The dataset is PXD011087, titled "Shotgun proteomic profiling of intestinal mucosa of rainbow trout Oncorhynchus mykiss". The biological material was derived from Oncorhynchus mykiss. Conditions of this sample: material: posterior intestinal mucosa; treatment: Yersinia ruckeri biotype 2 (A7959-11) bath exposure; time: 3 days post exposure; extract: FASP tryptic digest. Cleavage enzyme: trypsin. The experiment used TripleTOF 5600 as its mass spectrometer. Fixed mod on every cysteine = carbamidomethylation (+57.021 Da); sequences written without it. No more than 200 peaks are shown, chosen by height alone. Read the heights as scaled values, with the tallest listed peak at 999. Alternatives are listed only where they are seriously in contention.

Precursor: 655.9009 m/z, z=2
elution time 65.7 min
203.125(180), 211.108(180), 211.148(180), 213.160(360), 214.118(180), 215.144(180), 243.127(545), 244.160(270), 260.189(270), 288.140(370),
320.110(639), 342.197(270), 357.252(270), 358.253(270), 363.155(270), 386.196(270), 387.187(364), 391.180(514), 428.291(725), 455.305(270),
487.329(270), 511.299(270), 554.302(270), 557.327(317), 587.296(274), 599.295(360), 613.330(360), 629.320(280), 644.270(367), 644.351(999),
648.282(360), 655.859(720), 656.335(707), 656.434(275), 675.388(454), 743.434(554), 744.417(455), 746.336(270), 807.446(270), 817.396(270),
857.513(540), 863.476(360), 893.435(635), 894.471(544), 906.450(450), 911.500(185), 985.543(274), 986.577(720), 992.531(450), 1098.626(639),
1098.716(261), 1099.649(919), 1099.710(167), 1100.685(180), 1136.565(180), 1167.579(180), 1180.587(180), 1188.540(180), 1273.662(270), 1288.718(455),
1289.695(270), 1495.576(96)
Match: VILELVSEAPIK [0.99]
Modifications: none
Chemical formula: C61H107N13O18
Theoretical neutral mass: 1309.7857 Da
Error: +1.2 ppm
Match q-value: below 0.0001
Measured neutral mass: 1309.787 Da
Identified fragments:
- b2, 213.160
- y3, 357.252
- y4, 428.291
- y5, 557.327
- y6, 644.351
- y7, 743.434
- y9, 985.543
- y10, 1098.626